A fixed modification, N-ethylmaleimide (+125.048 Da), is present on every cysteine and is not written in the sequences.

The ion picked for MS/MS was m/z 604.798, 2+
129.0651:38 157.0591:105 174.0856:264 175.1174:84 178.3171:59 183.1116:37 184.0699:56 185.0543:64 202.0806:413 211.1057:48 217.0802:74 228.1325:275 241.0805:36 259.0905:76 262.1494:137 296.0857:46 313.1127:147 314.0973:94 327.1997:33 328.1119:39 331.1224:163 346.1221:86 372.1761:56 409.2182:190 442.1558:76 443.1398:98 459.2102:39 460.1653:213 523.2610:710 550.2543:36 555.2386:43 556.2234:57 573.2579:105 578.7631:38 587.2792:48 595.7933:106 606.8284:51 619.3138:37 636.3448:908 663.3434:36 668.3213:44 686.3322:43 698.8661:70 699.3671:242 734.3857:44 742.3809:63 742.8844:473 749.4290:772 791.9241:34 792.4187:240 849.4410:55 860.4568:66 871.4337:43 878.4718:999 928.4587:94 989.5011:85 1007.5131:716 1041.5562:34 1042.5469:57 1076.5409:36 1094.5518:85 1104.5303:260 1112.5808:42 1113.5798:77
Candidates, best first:
  NSEELLNFSR | 99%
Elemental formula: C51H81N15O19
Theoretical neutral mass: 1207.5833 Da
Share of listed intensity explained: 73%
Cleavages seen: 9 of 9
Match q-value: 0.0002
Residues whose order the peaks leave open: none
Explained peaks: a2 (174.09); y1 (175.12); b2-18 (184.07); b2-17 (185.05); b2 (202.08); SE internal (217.08); EE-18 internal (241.08); EE internal (259.09); y2 (262.15); b3-18 (313.11); b3-17 (314.10); SEE-18 internal (328.11); b3 (331.12); SEE internal (346.12); EEL internal (372.18); y3 (409.22); b4-18 (442.16); b4-17 (443.14); SEEL internal (459.21); b4 (460.17); y4 (523.26); b5-18 (555.24); b5-17 (556.22); b5 (573.26); precursor-18(2+) (595.79); y5-17 (619.31); y5 (636.34); b6-18 (668.32); b6 (686.33); y6 (749.43); y7-18 (860.46); y7 (878.47); y8-18 (989.50); y8 (1007.51); y9-18 (1076.54); y9 (1094.55)
Probably mixed in: LNVSGGAVALGHALGSSGSR (3+, m/z 603.99): b2 (228.13); b3 (327.20); y6 (550.25); y7 (663.34); y9 (871.43); y10 (928.46); y12 (1112.58)

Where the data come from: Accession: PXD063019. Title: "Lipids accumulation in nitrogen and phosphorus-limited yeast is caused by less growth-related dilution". Species in the dataset: Yarrowia lipolytica and Rhodotorula toruloides. Sample details: strain: IFO0880; material: cells; method: label-free data-dependent acquisition, Orbitrap Fusion Lumos. Proteolytic enzyme: trypsin. Fragmentation = HCD.